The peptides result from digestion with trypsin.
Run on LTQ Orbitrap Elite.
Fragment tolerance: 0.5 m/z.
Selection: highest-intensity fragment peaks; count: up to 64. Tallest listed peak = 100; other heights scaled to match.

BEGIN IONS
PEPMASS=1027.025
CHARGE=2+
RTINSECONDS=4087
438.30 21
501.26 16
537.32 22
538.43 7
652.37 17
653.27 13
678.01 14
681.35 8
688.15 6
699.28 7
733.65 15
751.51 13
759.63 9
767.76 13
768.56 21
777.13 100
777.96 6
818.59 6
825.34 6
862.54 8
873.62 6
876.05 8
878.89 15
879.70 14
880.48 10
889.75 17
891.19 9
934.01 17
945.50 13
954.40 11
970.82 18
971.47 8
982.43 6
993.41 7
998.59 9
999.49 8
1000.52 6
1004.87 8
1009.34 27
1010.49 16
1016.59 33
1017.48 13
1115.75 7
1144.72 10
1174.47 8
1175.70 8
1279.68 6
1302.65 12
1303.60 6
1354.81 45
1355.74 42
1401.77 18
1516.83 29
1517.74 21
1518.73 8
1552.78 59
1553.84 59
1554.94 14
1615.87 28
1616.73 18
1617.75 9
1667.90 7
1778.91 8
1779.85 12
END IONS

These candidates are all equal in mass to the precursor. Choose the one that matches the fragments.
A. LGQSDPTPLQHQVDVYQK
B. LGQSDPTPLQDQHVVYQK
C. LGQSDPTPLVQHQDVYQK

Which one? A, LGQSDPTPLQHQVDVYQK.

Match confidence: almost certain
Fragment ions: y3 at 438.30, b5 at 501.26, y4 at 537.32, y4 iso1 at 538.43, y5 at 652.37, y11²⁺ at 678.01, b7-H2O at 681.35, b7 at 699.28, y6 at 751.51, y13²⁺ at 777.13, y7-NH3 at 862.54, y17²⁺ at 970.82, y8-H2O at 998.59, y8 at 1016.59, y8 iso1 at 1017.48, y9 at 1144.72, b12 at 1302.65, b12 iso1 at 1303.60, y11 at 1354.81, y11 iso1 at 1355.74, b13 at 1401.77, b14 at 1516.83, b14 iso1 at 1517.74, y13 at 1552.78, y13 iso1 at 1553.84, b15 at 1615.87, b15 iso1 at 1616.73, y14 at 1667.90, b16 at 1778.91, b16 iso1 at 1779.85